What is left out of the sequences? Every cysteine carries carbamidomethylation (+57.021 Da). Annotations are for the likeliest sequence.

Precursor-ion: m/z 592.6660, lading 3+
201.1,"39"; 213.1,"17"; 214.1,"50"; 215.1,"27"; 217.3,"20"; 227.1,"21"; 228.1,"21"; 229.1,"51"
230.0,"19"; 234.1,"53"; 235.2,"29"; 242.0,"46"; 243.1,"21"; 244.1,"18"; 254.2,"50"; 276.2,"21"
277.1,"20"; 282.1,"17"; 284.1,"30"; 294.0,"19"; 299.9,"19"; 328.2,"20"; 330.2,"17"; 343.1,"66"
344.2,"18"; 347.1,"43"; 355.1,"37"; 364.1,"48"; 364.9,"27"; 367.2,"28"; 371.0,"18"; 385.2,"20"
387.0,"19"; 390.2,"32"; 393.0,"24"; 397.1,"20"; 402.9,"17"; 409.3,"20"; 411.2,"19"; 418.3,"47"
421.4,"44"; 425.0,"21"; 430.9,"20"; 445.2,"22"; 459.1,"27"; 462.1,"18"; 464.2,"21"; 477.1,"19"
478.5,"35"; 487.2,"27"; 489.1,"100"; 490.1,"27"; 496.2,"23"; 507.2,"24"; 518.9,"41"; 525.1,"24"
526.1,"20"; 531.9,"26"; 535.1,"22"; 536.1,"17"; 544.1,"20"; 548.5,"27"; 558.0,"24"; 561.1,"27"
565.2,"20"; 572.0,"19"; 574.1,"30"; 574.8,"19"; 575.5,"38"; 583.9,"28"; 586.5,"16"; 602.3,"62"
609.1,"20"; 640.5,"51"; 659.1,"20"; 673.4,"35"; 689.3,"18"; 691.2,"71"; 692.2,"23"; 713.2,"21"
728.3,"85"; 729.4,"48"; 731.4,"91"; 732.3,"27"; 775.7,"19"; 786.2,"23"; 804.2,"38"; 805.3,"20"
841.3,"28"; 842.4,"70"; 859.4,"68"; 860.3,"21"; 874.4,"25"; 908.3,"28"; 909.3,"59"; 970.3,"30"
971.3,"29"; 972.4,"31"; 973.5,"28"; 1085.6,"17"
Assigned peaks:
- 234.1: y2 +SK
- 347.1: y3 +L
- 418.3: y4 +A
- 489.1: y5 +A
- 602.3: y6 +I
- 731.4: y7 +E
- 859.4: y8 +Q
- 972.4: y9 +L
- 1085.6: y10 +I
- 229.1: b2 +LD
- 328.2: b3 +V
- 691.2: b6 +SFE
- 804.2: b7 +I
- 459.1: b8++ +L
- 397.1: b4-H2O
- 201.1: a2
- 490.1: y5 iso1
- 692.2: b6 iso1
- 732.3: y7 iso1
- 805.3: b7 iso1
- 860.3: y8 iso1
Plausible peptides: {"LDVSFEILQEIAALSK": "99%"}
PTMs: none | Molecular formula: C81H134N18O26 | Share of listed intensity explained: 29% | Backbone bonds with an ion: 11 of 15 | Organism: Bacillus subtilis | Measured neutral mass: 1774.976 Da | Order not shown by the fragments: L1-D2, S4-E6, S15-K16

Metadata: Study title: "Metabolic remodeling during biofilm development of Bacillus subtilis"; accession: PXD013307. This one is from Bacillus subtilis subsp. subtilis NCIB 3610 = ATCC 6051 = DSM 10. Sample details: strain: NCIB 3610; material: pellicle biofilm cells; time: 28 h. The proteins had been digested by trypsin. Fragmentation was done with HCD. Fragment tolerance: 0.5 m/z.